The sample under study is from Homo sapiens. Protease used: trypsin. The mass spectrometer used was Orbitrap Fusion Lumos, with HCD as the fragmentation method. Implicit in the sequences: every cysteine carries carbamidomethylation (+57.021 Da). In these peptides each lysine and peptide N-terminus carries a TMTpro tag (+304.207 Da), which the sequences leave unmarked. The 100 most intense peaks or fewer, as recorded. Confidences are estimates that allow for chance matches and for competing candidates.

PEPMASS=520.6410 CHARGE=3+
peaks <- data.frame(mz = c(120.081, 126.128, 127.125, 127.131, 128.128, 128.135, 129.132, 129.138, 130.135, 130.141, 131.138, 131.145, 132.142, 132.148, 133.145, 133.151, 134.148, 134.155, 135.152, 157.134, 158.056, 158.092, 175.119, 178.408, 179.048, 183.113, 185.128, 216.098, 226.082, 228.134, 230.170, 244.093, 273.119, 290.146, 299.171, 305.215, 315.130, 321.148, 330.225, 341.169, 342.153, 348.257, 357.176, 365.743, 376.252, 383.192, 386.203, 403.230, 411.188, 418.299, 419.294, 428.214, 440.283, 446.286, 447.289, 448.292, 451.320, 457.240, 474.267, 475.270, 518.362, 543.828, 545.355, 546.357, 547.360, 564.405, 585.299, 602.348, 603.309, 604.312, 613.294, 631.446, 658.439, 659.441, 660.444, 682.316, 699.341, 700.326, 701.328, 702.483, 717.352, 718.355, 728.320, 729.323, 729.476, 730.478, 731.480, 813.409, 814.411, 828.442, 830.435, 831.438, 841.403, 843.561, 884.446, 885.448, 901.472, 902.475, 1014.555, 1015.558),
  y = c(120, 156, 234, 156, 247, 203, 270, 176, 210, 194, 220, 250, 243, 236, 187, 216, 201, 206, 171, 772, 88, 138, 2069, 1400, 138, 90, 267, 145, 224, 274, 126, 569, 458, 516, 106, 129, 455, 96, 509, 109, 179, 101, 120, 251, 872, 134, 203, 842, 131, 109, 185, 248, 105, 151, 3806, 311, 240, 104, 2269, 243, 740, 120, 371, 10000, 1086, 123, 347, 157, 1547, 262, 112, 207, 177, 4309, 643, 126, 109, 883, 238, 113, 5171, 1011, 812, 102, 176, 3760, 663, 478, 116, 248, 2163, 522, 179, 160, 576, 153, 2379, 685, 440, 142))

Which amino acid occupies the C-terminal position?
Arginine, symbol R.

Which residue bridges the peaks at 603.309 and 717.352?
The spacing of 114.043 matches asparagine (N), whose residue mass is 114.043.

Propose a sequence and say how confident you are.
{"AAVIAINEAIDR": 0.99}

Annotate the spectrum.
546.357 = b3, 717.352 = y6, 659.441 = b4, 447.289 = b2, 730.478 = b5, 901.472 = y8, 474.267 = y4, 830.435 = y7, 175.119 = y1, 603.309 = y5, 547.360 = b3+i, 718.355 = y6+i, 700.326 = y6-NH3, 376.252 = b1, 403.230 = y3, 157.134 = int. IA-CO, 518.362 = a3, 902.475 = y8+i, 731.480 = b5+i, 660.444 = b4+i, 884.446 = y8-NH3, 244.093 = int. NE, 831.438 = y7+i, 290.146 = y2, 813.409 = y7-NH3, 273.119 = y2-NH3, 315.130 = int. NEA, 1014.555 = y9, 585.299 = y5-H2O, 448.292 = b2+i, 228.134 = int. IN, 129.132 = reporter, 185.128 = int. IA, 604.312 = y5+i, 131.145 = reporter, 428.214 = int. AINE, 128.128 = reporter, 475.270 = y4+i, 132.142 = reporter, 701.328 = y6-NH3+i, 132.148 = reporter, 127.125 = reporter, 226.082 = int. NE-H2O, 131.138 = reporter, 133.151 = reporter, 130.135 = reporter, 631.446 = a4, 134.155 = reporter, 386.203 = y3-NH3, 128.135 = reporter, 134.148 = reporter, 130.141 = reporter, 133.145 = reporter, 419.294 = a2, 129.138 = reporter, 135.152 = reporter, 843.561 = b6, 126.128 = reporter, 127.131 = reporter, 885.448 = y8-NH3+i, 216.098 = int. NE-CO, 1015.558 = y9+i, 158.092 = y1-NH3, 305.215 = tag ion, 357.176 = int. INE, 814.411 = y7-NH3+i, 702.483 = a5, 699.341 = y6-H2O, 299.171 = int. AIN, 457.240 = y4-NH3, 348.257 = a1

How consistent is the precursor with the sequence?
Computed m/z 520.6407, giving +0.5 ppm error.

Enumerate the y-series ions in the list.
y1, y2, y3, y4, y5, y6, y7, y8 and y9.

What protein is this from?
Ras GTPase-activating-like protein IQGAP1 (IQGAP1, P46940), residues 219 to 230.